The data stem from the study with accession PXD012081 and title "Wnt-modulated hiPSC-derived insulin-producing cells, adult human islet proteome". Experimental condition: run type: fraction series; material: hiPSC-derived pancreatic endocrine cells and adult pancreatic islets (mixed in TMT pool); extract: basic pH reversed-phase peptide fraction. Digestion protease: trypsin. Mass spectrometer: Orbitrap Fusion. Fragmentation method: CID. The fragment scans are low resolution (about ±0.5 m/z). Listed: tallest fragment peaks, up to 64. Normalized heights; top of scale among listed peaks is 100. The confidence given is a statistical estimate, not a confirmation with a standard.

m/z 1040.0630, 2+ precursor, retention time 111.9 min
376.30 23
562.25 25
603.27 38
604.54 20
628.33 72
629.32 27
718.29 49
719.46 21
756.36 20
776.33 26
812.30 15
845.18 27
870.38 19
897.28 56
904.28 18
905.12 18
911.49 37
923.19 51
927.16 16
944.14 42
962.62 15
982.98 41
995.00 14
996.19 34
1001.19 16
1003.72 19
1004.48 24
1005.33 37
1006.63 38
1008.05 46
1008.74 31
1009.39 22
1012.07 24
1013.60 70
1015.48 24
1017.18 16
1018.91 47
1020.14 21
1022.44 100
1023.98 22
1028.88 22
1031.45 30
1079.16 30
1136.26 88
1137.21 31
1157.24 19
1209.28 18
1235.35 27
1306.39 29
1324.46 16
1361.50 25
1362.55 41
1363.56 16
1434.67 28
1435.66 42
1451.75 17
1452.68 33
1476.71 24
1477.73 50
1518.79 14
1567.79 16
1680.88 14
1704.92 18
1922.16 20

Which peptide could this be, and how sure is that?
[TMT6plex]-GLLDQNGFTADDINK[TMT6plex]
Chance of being right: 99%

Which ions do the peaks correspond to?
628.33 (b4); 897.28 (y14^2); 718.29 (y4); 603.27 (y3); 1005.33 (y7); 1434.67 (y11-NH3); 629.32 (b4 M+1); 1361.50 (b11); 1476.71 (b12); 376.30 (y1); 719.46 (y4 M+1); 756.36 (b5); 870.38 (b6); 1209.28 (y9); 904.28 (y6); 1451.75 (y11); 927.16 (b7)

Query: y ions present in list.
y1, y3, y4, y6, y7, y9, y11 and y14.

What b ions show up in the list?
b4, b5, b6, b7, b11 and b12.

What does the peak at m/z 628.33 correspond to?
The peak at m/z 628.33 is the ion b4, which here means the first 4 residues (GLLD), charge 1+.

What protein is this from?
Heat shock 70 kDa protein 14 (HSPA14, Q0VDF9), residues 317 to 331.